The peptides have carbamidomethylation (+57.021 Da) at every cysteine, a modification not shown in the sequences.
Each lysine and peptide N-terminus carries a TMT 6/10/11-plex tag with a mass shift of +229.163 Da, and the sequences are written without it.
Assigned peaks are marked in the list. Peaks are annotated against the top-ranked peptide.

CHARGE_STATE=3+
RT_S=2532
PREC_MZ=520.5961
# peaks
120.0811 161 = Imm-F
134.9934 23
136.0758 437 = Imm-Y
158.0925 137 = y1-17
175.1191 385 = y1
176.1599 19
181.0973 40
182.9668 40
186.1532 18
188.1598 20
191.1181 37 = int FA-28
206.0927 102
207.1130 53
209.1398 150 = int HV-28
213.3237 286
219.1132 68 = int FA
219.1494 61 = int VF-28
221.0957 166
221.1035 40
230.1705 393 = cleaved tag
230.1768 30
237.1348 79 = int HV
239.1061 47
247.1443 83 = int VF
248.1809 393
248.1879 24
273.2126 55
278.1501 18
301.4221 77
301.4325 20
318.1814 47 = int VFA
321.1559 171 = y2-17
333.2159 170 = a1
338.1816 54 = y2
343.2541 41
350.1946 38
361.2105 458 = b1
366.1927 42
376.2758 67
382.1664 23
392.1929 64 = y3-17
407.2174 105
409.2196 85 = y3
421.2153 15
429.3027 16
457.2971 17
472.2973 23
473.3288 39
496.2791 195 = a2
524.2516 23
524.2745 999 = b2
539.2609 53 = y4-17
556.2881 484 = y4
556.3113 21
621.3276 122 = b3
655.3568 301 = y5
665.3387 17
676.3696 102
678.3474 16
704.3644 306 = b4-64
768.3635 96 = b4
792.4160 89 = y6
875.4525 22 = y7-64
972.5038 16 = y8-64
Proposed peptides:
#1 MYPM[Oxidation]HVFAYR, probability 99%
Modified residues: oxidation on M4; Molecular formula: C70[13C]4H107N16[15N]O16S2; Monoisotopic mass: 1558.7628 Da; Error: +2.4 ppm; Explained intensity: 73%; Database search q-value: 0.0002; Protein match: Peptidyl-glycine alpha-amidating monooxygenase (Pam, P97467); Protein positions: 230-239; Species: Mus musculus; Measured neutral mass: 1558.766 Da; Order taken from the database: none

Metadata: The sample analysed here came from Mus musculus. Conditions of this sample: run type: fraction series; material: hippocampus; time: 12 months of age; extract: RIPA-insoluble fraction (8 M urea, 2% SDS); tmt mix: wild type and N40K transgenic; fraction: 36. Cleaved with trypsin. Spectra were acquired by HCD fragmentation; the instrument was Q Exactive HF.